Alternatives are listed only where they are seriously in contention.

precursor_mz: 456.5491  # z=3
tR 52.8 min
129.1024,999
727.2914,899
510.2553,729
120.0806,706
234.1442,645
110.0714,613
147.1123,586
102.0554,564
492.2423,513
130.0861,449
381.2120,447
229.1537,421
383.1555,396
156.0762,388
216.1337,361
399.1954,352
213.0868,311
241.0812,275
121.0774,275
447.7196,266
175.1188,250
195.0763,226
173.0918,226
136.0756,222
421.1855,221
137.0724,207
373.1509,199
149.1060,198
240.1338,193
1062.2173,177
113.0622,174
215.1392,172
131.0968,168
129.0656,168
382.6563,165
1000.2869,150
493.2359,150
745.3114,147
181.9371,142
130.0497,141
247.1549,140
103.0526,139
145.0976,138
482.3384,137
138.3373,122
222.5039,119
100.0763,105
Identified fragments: y1 +K at 147.11; y2 +S at 234.14; y3 +F at 381.21; y4 +E at 510.26; b6++ at 373.15; y1-H2O at 129.10; y1-NH3 at 130.09; y2-H2O at 216.13; y4-H2O at 492.24; b2-H2O at 241.08; b6-H2O at 727.29; b7-NH3++ at 421.19; a1 at 102.06; immonium F at 120.08
Putative peptide: EEEKNDIEFSK (confident)
Monoisotopic mass: 1366.6252 Da | Error: +0.2 ppm | Intensity explained: 51% | Backbone bonds with an ion: 5 of 10 | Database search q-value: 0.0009 | Observed mass: 1366.625 Da

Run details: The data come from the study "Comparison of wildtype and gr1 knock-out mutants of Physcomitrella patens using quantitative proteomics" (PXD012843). Sample source (organism): Physcomitrium patens. Sample conditions: material: protonema; treatment: high light; time: 1 h; mixed genotypes: wild type background (plastid roGFP2 sensor line) and gr1 knockout. Proteins were digested with trypsin. Fragment spectra were generated by HCD and measured on Q Exactive.